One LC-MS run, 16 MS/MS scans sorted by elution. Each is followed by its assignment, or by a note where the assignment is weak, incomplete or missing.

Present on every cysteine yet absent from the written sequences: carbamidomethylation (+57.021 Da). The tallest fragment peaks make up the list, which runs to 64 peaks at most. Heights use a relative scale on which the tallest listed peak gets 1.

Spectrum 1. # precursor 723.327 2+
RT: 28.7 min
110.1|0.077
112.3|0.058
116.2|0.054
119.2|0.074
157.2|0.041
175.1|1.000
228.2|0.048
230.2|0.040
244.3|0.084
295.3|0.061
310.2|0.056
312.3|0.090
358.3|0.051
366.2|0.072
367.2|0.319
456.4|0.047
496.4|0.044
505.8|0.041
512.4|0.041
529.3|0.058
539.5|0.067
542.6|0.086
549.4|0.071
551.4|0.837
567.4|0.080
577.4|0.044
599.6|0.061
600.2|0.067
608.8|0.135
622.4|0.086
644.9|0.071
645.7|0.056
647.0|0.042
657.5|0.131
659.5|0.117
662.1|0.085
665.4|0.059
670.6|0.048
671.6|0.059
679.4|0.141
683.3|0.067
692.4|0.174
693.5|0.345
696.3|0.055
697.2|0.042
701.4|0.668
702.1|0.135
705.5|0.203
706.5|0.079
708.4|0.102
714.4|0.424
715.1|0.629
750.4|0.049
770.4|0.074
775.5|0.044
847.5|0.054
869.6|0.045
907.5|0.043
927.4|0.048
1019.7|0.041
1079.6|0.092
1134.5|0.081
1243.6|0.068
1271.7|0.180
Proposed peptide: TQDATHGNSLSHR with a sodium ion in place of a proton (+21.982 Da) (unlocalised)
Est. probability: 0.90
Other candidates: none
Neutral mass: 1444.639 Da
Matched peaks: 110.1 (imm H); 157.2 (y1-18); 175.1 (y1); 230.2 (b2); 295.3 (y2-17); 312.3 (y2); 367.2 (b3); 512.4 (y4); 608.8 (y11^2); 659.5 (b6-17); 714.4 (parent-18^2); 847.5 (b8); 907.5 (y8); 1079.6 (y10); 1134.5 (b11); 1243.6 (a12); 1271.7 (b12)

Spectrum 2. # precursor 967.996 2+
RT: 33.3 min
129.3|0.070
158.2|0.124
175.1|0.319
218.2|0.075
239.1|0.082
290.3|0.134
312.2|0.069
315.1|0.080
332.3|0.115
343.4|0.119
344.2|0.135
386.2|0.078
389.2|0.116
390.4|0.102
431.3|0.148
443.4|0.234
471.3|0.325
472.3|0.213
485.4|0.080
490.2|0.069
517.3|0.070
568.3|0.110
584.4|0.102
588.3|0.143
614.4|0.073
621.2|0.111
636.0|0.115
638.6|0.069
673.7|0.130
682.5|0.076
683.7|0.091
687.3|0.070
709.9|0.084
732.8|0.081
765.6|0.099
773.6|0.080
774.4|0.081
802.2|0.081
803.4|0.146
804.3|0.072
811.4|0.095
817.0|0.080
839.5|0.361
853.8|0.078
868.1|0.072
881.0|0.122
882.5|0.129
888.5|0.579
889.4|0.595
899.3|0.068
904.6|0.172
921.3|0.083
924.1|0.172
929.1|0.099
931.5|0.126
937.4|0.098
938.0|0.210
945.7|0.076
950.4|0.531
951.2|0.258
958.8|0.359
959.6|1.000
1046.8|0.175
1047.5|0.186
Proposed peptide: RGEQPPHEDKTAAQLTR picked at isotope +1
Est. probability: 0.99
Other candidates: none
Chemical formula: C80H132N28O28 | Theoretical neutral mass: 1932.9766 Da | Neutral mass: 1933.977 Da (M+1 peak)
Matched peaks: 158.2 (y1-17); 175.1 (y1); 315.1 (a3); 389.2 (y3); 471.3 (b4); 517.3 (y4); 568.3 (b5); 588.3 (y5); 773.6 (b14^2); 774.4 (a7); 888.5 (y8); 889.4 (y16^2); 931.5 (b8); 958.8 (parent-18^2)

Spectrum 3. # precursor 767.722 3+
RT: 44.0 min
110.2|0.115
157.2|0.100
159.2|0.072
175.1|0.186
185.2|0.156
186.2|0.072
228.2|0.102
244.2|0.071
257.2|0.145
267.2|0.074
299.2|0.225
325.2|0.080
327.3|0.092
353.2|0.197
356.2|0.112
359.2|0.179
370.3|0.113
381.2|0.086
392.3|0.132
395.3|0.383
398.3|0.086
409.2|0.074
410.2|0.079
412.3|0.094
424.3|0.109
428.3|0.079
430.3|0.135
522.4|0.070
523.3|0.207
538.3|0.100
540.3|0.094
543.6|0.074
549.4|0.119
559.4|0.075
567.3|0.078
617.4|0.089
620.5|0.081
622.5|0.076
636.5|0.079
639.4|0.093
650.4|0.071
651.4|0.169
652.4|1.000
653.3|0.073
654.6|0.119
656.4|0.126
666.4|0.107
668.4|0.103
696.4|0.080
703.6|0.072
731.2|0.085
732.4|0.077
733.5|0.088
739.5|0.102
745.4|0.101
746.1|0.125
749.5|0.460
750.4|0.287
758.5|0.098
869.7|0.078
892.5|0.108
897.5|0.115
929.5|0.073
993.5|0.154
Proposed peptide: ITQGVHAQGGHM[Oxidation]AVQLWHTGR picked at isotope +1
Est. probability: 0.40
Other candidates: none
Neutral mass: 2300.144 Da (M+1 peak)
Matched peaks: 110.2 (imm H); 157.2 (y1-18); 159.2 (imm W); 175.1 (y1); 325.2 (b3-18); 617.4 (b12^2); 636.5 (b6); 639.4 (y5-17); 652.4 (b13^2); 656.4 (y5); 733.5 (y13^2); 892.5 (b9); 897.5 (y7)

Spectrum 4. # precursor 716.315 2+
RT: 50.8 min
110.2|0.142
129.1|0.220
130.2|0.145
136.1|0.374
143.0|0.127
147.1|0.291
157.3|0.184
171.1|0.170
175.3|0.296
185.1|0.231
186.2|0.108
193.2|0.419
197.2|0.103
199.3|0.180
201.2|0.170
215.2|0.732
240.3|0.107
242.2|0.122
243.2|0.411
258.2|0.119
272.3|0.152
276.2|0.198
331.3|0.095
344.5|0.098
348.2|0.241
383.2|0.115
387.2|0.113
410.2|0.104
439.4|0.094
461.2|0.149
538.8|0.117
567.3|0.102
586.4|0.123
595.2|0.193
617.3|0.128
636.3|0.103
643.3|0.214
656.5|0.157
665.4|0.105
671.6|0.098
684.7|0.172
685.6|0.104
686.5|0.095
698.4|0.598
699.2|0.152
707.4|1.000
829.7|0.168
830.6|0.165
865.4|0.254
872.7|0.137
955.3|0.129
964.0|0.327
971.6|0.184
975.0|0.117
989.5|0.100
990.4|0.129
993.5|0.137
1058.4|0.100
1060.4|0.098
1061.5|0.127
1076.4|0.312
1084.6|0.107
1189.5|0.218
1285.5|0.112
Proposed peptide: EILGEDADQYEK and a sodium ion in place of a proton (+21.982 Da), position not fixed by the fragments
Est. probability: 0.90
Other candidates: none
Neutral mass: 1430.615 Da
Matched peaks: 129.1 (y1-18); 136.1 (imm Y); 147.1 (y1); 215.2 (a2); 243.2 (b2); 276.2 (y2); 439.4 (y3); 538.8 (y9^2); 567.3 (y4); 707.4 (parent-18^2); 865.4 (b8); 993.5 (b9); 1076.4 (y9); 1189.5 (y10); 1285.5 (b11)

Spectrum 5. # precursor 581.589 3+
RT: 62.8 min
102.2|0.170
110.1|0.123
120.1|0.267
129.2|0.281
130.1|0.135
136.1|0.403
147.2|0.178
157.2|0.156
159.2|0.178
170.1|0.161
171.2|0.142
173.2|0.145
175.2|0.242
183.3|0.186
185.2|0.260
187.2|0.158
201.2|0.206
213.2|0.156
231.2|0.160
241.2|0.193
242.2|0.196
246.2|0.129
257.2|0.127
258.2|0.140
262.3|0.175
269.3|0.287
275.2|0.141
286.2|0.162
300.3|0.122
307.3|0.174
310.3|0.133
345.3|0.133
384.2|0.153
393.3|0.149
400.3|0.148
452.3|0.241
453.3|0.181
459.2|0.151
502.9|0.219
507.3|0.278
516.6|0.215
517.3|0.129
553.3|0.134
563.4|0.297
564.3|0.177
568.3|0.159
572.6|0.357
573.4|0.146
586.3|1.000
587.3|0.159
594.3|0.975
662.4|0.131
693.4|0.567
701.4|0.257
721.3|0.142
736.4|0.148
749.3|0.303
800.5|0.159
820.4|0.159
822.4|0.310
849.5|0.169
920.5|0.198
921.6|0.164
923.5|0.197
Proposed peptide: [Acetyl]-IEDADYATEVSNMSR
Est. probability: 0.90
Other candidates: none
Chemical formula: C71H111N19O30S | Theoretical neutral mass: 1741.7465 Da | Neutral mass: 1741.745 Da
Matched peaks: 136.1 (imm Y); 175.2 (y1); 257.2 (a2); 262.3 (y2); 393.3 (y3); 400.3 (b3); 507.3 (y4); 568.3 (b5-18); 586.3 (b5); 587.3 (b5 M+1); 594.3 (y5); 693.4 (y6); 749.3 (b6); 820.4 (b7); 822.4 (y7); 923.5 (y8)

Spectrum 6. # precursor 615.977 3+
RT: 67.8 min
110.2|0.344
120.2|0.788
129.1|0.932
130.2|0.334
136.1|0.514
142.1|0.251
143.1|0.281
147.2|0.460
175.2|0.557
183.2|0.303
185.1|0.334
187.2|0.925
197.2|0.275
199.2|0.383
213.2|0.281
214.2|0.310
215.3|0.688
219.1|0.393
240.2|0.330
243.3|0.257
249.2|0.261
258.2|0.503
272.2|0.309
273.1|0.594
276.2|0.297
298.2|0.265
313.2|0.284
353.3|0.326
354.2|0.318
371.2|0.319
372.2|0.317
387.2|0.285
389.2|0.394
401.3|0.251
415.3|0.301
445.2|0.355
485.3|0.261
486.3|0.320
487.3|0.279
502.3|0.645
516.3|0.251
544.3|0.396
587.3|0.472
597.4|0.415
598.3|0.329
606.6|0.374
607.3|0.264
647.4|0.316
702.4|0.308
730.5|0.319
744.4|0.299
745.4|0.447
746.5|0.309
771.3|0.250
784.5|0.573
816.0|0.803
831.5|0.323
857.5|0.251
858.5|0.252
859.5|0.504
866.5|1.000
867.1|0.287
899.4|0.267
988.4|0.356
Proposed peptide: ITGNFEFHDPNALLEK picked at isotope +1
Est. probability: 0.99
Other candidates: none
Chemical formula: C84H125N21O26 | Theoretical neutral mass: 1843.9105 Da | Neutral mass: 1844.909 Da (M+1 peak)
Matched peaks: 110.2 (imm H); 120.2 (imm F); 129.1 (y1-18); 147.2 (y1); 187.2 (a2); 197.2 (b2-18); 272.2 (b3); 276.2 (y2); 389.2 (y3); 485.3 (y4-17); 502.3 (y4); 516.3 (b5-17); 730.5 (y12^2); 784.5 (y7); 816.0 (y14^2); 857.5 (y15-18^2); 866.5 (y15^2); 899.4 (y8)

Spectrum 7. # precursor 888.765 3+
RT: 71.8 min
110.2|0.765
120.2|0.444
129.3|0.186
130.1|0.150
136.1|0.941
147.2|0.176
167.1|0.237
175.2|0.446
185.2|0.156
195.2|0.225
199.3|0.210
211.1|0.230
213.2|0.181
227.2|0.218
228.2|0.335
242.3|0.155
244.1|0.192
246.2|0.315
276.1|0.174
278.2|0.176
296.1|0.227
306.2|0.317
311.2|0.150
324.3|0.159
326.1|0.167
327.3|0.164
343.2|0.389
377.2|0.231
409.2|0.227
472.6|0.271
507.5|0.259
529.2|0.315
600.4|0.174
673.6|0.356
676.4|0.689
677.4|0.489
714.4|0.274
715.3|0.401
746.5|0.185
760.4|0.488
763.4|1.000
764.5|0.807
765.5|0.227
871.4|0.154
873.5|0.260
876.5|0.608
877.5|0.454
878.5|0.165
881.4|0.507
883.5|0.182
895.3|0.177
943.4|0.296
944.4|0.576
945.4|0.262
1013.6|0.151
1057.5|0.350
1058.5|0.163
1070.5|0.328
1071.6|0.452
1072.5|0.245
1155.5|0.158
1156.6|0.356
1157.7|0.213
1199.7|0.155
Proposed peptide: ARN[Deamidated]EQDGGDLVYFQGHISPGIYAR
Est. probability: 0.90
Other candidates: ARNEQ[Deamidated]DGGDLVYFQGHISPGIYAR, probability 0.10
Too few site-determining ions to place the modification firmly.
Chemical formula: C117H174N34O38 | Theoretical neutral mass: 2663.2728 Da | Neutral mass: 2663.273 Da
Matched peaks (top candidate): 110.2 (imm H); 120.2 (imm F); 136.1 (imm Y); 175.2 (y1); 211.1 (b2-17); 228.2 (b2); 246.2 (y2); 326.1 (b3-17); 343.2 (b3); 409.2 (y3); 507.5 (y9^2); 529.2 (b10^2); 600.4 (b5); 673.6 (y12^2); 676.4 (y6); 715.3 (b6); 763.4 (y7); 876.5 (y8); 895.3 (b16^2); 944.4 (b9); 945.4 (b9 M+1); 1013.6 (y9); 1057.5 (b10); 1058.5 (b10 M+1); 1070.5 (y10); 1156.6 (b11); 1157.7 (b11 M+1)

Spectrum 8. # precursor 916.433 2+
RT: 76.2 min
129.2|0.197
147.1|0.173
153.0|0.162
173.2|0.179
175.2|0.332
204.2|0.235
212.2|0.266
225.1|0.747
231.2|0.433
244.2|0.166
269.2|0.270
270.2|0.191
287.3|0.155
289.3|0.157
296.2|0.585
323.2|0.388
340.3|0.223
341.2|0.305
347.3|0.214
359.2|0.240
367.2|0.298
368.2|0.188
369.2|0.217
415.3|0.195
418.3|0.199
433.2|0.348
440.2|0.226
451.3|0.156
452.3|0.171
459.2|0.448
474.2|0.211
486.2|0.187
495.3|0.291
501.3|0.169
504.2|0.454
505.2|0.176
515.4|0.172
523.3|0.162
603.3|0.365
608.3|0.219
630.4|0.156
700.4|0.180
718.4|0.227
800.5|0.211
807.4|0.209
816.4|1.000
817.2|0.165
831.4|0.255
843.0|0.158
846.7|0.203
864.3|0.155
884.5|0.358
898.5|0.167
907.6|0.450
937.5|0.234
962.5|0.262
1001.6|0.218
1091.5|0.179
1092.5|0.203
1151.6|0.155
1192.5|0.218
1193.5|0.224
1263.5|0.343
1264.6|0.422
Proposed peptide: [Acetyl]-AGFDAIDVHM[Oxidation]SDLLGGR
Est. probability: 0.60
Other candidates: EAPNGVATEMLDEGLER picked at isotope +1, probability 0.05
The evidence is split between these peptides.
Neutral mass: 1830.851 Da
Matched peaks (top candidate): 153.0 (b2-18); 175.2 (y1); 289.3 (y3); 415.3 (b4-18); 433.2 (b4); 486.2 (b5-18); 501.3 (y9^2); 504.2 (b5); 505.2 (b5 M+1); 515.4 (y5); 608.3 (y11^2); 630.4 (y6); 700.4 (y7-17 or y13^2); 831.4 (b8); 864.3 (y8); 907.6 (parent-18^2); 1001.6 (y9)

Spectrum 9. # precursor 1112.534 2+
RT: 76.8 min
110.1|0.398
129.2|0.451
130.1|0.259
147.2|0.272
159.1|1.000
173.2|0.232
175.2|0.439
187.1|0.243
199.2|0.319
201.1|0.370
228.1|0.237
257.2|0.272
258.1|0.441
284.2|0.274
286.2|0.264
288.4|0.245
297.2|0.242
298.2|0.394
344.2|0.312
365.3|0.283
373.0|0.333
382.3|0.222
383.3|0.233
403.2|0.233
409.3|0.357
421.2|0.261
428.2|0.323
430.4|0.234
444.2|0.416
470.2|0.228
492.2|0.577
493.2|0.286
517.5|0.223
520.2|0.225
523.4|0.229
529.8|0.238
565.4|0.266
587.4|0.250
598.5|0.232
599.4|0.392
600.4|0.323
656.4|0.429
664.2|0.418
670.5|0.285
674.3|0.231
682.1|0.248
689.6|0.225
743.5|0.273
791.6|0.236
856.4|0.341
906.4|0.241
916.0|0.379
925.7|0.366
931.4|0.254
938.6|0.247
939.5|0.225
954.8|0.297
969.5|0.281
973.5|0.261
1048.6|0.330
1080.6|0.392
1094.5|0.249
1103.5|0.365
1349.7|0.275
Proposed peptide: AGEWTESIGPAWFGVDVHHK picked at isotope +1
Est. probability: 0.99
Other candidates: none
Chemical formula: C103H143N27O29 | Theoretical neutral mass: 2222.0545 Da | Neutral mass: 2223.053 Da (M+1 peak)
Matched peaks: 110.1 (imm H); 129.2 (b2 or y1-18); 147.2 (y1); 159.1 (imm W); 258.1 (b3); 284.2 (y2); 403.2 (y3-18); 421.2 (y3); 444.2 (b4); 520.2 (y4); 598.5 (y10^2); 656.4 (b6-18); 674.3 (b6); 743.5 (b7-18); 791.6 (y7); 856.4 (b8-18); 931.4 (b9); 938.6 (y8); 1349.7 (y12)

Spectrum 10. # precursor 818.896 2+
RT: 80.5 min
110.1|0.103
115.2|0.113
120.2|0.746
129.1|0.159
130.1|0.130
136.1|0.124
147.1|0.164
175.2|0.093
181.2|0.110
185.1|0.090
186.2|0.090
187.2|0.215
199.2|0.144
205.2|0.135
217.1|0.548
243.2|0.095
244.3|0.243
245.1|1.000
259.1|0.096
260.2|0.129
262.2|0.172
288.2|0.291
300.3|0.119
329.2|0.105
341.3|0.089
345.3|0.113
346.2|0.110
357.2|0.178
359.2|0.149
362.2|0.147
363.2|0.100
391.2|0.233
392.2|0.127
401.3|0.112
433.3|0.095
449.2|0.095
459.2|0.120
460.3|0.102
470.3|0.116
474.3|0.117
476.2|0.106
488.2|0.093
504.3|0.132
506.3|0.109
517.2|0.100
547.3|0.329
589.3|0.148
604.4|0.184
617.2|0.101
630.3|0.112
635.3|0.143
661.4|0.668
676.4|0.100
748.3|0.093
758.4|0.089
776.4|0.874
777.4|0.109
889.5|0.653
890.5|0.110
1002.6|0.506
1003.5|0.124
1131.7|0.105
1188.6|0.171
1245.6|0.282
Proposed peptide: DEFGGELIDGGPW[Trp->Kynurenin]LK
Est. probability: 0.90
Other candidates: none
Chemical formula: C74H109N17O25 | Theoretical neutral mass: 1635.7781 Da | Neutral mass: 1635.777 Da
Matched peaks: 120.2 (imm F); 129.1 (y1-18); 147.1 (y1); 217.1 (a2); 243.2 (y2-17); 245.1 (b2); 260.2 (y2); 392.2 (b3); 449.2 (b4); 488.2 (b5-18); 506.3 (b5); 547.3 (y4); 604.4 (y5); 617.2 (b6-18); 635.3 (b6); 661.4 (y6); 748.3 (b7); 758.4 (y7-18); 776.4 (y7); 777.4 (y7 M+1); 889.5 (y8); 890.5 (y8 M+1); 1002.6 (y9); 1003.5 (y9 M+1); 1131.7 (y10); 1188.6 (y11); 1245.6 (y12)

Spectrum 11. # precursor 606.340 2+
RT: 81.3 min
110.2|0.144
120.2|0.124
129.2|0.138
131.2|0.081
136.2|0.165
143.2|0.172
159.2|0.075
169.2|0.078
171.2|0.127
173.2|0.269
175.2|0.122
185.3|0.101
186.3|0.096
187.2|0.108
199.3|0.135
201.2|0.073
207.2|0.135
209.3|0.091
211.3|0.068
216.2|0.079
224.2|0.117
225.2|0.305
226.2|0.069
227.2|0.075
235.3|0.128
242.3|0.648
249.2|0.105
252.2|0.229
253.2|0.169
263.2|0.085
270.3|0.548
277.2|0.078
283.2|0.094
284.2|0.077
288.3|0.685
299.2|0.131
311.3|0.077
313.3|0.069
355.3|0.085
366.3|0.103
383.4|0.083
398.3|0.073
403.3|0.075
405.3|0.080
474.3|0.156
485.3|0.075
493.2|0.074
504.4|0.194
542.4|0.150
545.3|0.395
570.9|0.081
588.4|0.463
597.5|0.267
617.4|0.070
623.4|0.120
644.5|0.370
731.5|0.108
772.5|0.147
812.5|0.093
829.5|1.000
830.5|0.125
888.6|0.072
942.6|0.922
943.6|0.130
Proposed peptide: [Acetyl]-QVIGQVAADLR
Est. probability: 0.70
Other candidates: none
Neutral mass: 1210.665 Da
Matched peaks: 143.2 (a1); 171.2 (b1); 175.2 (y1); 242.3 (a2); 252.2 (b2-18); 270.3 (b2 or y2-18); 288.3 (y2); 355.3 (a3); 366.3 (b3-17); 383.4 (b3); 403.3 (y3); 474.3 (y4); 545.3 (y5); 597.5 (parent-18^2); 644.5 (y6); 772.5 (y7); 812.5 (y8-17); 829.5 (y8); 830.5 (y8 M+1); 942.6 (y9); 943.6 (y9 M+1)

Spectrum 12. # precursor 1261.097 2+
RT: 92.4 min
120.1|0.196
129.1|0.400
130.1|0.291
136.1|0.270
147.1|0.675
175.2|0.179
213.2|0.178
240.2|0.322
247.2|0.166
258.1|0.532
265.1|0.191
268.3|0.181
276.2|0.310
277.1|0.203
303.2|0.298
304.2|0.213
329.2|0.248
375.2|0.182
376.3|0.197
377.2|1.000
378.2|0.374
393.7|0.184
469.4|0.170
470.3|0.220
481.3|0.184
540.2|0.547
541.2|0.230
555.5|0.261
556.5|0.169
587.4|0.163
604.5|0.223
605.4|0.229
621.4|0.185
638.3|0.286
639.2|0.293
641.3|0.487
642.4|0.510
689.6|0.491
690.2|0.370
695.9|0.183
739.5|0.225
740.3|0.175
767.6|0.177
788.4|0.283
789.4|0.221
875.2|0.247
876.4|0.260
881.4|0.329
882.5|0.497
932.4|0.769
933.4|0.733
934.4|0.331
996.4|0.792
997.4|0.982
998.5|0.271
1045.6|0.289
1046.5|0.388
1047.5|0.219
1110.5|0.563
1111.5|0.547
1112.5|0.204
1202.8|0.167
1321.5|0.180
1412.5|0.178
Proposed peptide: [Delta:H(2)C(2)]-YRYEQDDNPLGVIGSFTYTEK
Est. probability: 0.75
Other candidates: none
Neutral mass: 2520.179 Da
Matched peaks: 120.1 (imm F); 129.1 (y1-18); 136.1 (imm Y); 147.1 (y1); 258.1 (y2-18); 276.2 (y2); 329.2 (b2-17); 377.2 (y3); 481.3 (a3); 540.2 (y4); 541.2 (y4 M+1); 638.3 (b4); 641.3 (y5); 689.6 (b11^2); 788.4 (y6); 881.4 (b6); 932.4 (y8); 996.4 (b7); 1045.6 (y9); 1110.5 (b8)

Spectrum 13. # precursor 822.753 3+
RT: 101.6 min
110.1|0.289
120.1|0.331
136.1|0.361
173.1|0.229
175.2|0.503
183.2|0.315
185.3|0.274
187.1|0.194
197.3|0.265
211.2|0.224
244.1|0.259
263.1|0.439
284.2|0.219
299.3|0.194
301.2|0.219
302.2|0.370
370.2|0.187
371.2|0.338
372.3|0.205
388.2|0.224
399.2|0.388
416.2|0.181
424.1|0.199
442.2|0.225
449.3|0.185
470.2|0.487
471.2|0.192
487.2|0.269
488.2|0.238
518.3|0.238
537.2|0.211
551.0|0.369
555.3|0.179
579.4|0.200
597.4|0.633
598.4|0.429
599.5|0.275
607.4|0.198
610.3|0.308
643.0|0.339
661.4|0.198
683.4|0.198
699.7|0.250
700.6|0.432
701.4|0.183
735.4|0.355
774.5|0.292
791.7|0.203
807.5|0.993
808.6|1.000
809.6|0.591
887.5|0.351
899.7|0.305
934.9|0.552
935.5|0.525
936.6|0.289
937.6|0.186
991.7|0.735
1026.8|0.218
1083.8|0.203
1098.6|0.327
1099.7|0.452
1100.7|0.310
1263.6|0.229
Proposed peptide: N[Deamidated]GENALAFYSHYYQPLPLVLR
Est. probability: 0.95
Other candidates: none
Chemical formula: C116H168N28O32 | Theoretical neutral mass: 2465.2379 Da | Neutral mass: 2465.237 Da
Matched peaks: 110.1 (imm H); 120.1 (imm F); 136.1 (imm Y); 173.1 (b2); 175.2 (y1); 244.1 (b5^2); 299.3 (y5^2); 302.2 (b3); 370.2 (y3-17); 388.2 (a4); 399.2 (b4-17); 416.2 (b4); 470.2 (b5-17); 471.2 (b5-17 M+1); 487.2 (b5); 579.4 (y5-18); 597.4 (y5); 807.5 (y7); 935.5 (b16^2 or y8); 1098.6 (y9)

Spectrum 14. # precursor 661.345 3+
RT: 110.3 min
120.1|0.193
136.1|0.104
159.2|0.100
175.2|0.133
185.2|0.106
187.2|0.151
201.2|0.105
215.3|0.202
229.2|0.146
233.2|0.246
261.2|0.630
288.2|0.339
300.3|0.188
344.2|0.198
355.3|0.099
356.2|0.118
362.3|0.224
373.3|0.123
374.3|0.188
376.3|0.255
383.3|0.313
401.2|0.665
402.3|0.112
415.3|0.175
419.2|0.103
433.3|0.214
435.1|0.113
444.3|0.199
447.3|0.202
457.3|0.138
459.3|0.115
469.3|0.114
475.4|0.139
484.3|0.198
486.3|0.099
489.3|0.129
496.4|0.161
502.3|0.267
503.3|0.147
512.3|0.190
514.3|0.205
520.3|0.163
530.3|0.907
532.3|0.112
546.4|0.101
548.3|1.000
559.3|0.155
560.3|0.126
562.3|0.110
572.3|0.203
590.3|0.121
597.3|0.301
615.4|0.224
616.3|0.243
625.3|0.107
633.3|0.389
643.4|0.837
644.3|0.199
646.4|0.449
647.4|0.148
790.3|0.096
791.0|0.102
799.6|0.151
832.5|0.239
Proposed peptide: ITFPMLM[Oxidation]QQLETLMLR picked at isotope +1
Est. probability: 0.90
Other candidates: none
Chemical formula: C88H149N21O24S3 | Theoretical neutral mass: 1980.0246 Da | Neutral mass: 1981.013 Da (M+1 peak)
Matched peaks: 120.1 (imm F); 175.2 (y1); 187.2 (a2); 215.3 (b2); 288.2 (y2); 344.2 (b3-18); 362.3 (b3); 401.2 (y3-18); 402.3 (y3-18 M+1); 419.2 (y3); 459.3 (b4); 502.3 (y8^2); 514.3 (y4-18); 532.3 (y4); 572.3 (b5-18); 590.3 (b5); 615.4 (y5-18); 633.3 (y5); 832.5 (b7-18)

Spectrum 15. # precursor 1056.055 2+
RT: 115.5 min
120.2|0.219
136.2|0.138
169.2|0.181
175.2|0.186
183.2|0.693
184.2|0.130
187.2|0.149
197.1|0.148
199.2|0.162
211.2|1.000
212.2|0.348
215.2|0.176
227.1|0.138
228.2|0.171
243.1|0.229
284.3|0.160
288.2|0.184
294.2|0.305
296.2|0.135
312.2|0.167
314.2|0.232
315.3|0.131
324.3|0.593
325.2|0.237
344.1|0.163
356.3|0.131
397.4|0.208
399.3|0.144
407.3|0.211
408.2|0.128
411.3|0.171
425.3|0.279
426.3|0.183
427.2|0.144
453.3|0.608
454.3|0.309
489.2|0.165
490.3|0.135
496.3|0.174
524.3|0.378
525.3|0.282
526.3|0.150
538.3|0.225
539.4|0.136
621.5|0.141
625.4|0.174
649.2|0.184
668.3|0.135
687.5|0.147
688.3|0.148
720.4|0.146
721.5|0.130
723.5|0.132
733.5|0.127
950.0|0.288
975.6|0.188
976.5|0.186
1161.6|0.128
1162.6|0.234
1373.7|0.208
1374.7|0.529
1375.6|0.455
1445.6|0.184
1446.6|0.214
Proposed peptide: LTPLLEAPDADELLNW[Dioxidation]LR
Est. probability: 0.90
Other candidates: none
Chemical formula: C95H151N23O31 | Theoretical neutral mass: 2110.0946 Da | Neutral mass: 2110.095 Da
Matched peaks: 175.2 (y1); 187.2 (a2); 197.1 (b2-18); 215.2 (b2); 284.3 (a3); 288.2 (y2); 294.2 (b3-18); 312.2 (b3); 397.4 (a4); 407.3 (b4-18); 425.3 (b4); 489.2 (y3-17); 538.3 (b5); 687.5 (y11^2); 720.4 (b7-18); 733.5 (y5); 975.6 (y7); 1161.6 (y9); 1373.7 (y11)

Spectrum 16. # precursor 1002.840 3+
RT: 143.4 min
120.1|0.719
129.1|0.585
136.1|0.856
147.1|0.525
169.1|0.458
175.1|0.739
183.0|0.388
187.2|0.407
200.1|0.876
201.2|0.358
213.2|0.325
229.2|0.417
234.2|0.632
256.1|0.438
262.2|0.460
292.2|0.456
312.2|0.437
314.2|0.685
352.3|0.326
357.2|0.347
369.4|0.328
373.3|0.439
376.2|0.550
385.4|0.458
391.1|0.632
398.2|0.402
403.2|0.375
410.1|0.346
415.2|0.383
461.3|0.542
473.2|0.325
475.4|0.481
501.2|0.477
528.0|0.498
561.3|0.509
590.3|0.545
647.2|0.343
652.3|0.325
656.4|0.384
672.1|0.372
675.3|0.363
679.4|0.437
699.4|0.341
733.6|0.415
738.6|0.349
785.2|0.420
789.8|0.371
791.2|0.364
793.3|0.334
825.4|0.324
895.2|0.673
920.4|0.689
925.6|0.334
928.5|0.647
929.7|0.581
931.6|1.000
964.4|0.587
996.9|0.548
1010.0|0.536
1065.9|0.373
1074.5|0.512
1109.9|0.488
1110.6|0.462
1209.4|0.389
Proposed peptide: AQNFEVVAQYQFDFGLRPSVAYLQSK picked at isotope +1
Est. probability: 0.65
Other candidates: AQNFEVVAQ[Deamidated]YQFDFGLRPSVAYLQSK, probability 0.25
The 1 Da shift has two readings: isotope or deamidation.
Neutral mass: 3005.498 Da (M+1 peak)
Matched peaks (top candidate): 120.1 (imm F); 129.1 (y1-18); 136.1 (imm Y); 147.1 (y1); 200.1 (b2); 234.2 (y2); 314.2 (b3); 461.3 (b4); 475.4 (y4); 590.3 (b5); 733.6 (y13^2); 791.2 (y14^2); 928.5 (y16^2); 996.9 (parent-18^3); 1010.0 (y17^2); 1109.9 (y19^2)

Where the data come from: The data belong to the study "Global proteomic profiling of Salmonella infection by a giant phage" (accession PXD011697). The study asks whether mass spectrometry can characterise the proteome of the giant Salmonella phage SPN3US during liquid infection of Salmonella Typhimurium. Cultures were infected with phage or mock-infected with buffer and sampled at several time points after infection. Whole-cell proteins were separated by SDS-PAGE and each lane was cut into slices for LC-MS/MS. Recorded for this sample: organism: Salmonella enterica serovar Typhimurium; material: cells; medium: M9CA medium with glucose. Cleavage enzyme: trypsin. Instrument for these spectra: Orbitrap Fusion Lumos. Expect fragment mass errors of up to 0.5 m/z.